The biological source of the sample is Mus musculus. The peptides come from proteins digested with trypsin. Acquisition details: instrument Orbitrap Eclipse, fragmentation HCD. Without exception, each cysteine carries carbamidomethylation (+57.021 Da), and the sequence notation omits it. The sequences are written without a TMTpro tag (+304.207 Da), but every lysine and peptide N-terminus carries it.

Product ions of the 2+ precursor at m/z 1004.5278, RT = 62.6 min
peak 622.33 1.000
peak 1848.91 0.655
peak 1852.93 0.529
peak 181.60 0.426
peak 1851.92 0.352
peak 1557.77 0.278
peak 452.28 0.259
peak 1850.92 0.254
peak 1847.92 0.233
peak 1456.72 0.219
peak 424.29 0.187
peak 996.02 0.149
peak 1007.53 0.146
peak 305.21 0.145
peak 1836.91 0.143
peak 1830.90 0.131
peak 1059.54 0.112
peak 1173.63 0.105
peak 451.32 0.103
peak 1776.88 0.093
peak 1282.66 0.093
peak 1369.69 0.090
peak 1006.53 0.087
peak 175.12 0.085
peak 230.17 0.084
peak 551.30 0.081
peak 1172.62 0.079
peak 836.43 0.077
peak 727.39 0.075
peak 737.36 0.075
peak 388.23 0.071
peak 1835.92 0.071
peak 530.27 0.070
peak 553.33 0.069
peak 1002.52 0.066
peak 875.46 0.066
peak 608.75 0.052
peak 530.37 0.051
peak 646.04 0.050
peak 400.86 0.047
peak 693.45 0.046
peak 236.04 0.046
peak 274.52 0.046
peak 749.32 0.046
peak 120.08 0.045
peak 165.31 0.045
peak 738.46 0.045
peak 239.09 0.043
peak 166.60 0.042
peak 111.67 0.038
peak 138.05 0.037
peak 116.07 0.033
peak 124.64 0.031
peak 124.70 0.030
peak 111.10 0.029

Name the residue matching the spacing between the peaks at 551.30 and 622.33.
Gap: 71.03 | Match: alanine (A) | Residue mass: 71.04

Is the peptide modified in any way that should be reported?
Modifications to report: none.

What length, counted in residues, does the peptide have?
It contains 16 residues.

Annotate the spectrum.
  120.08 imm(F)
  175.12 y1
  305.21 cleaved tag
  388.23 y4
  424.29 a1
  452.28 b1
  551.30 y5
  553.33 b2
  622.33 y6
  727.39 b4
  737.36 y7
  836.43 y8
  996.02 precursor-NH3^2+
  1002.52 b6
  1006.53 y10
  1059.54 b7
  1172.62 b8
  1173.63 b8 13C
  1369.69 b10-NH3

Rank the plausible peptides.
FTSSFQGIVDAYGVGR (0.99)

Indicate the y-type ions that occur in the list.
y1, y4, y5, y6, y7, y8 and y10.

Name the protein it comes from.
V-type proton ATPase subunit a (Tcirg1, Q91W06), residues 368 to 383.

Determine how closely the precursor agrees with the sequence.
m/z (calc) = 1004.5266; error = +1.2 ppm.

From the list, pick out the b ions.
b1, b2, b4, b6, b7 and b8.